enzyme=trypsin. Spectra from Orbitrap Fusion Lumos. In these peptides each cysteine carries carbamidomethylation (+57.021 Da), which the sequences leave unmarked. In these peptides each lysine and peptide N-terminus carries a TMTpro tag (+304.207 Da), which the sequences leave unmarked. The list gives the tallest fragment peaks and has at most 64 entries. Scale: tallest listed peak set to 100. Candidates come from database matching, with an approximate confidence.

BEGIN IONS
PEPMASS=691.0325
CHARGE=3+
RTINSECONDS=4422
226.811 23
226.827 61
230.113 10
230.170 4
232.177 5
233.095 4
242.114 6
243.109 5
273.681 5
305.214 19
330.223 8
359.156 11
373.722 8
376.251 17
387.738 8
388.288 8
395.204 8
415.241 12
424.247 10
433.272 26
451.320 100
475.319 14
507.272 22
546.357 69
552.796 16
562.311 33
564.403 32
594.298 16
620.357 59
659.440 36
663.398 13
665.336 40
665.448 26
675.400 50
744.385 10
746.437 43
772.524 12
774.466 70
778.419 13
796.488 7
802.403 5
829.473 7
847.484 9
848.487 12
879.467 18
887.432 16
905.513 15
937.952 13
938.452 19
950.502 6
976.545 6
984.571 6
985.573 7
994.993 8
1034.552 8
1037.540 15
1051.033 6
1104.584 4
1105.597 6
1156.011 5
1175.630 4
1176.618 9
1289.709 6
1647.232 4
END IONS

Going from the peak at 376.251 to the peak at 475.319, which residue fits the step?
gap=99.068; residue=valine (V); residue mass=99.068

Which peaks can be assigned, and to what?
395.204 [y3 +GYR] | 594.298 [y5 +AQ] | 665.336 [y6 +A] | 778.419 [y7 +I] | 879.467 [y8 +T] | 950.502 [y9 +A] | 1037.540 [y10 +S] | 376.251 [b1 +A] | 475.319 [b2 +V] | 546.357 [b3 +A] | 659.440 [b4 +I] | 774.466 [b5 +D] | 905.513 [b6 +M] | 1034.552 [b7 +E] | 305.214 [whole tag]

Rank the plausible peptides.
AVAIDMESATIAAQGYR
Posterior probability: 0.99

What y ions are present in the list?
y3, y5, y6, y7, y8, y9 and y10.

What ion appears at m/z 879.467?
The peak at m/z 879.467 is the ion y8, which here means the last 8 residues (TIAAQGYR), charge 1+.

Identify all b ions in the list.
b1, b2, b3, b4, b5, b6 and b7.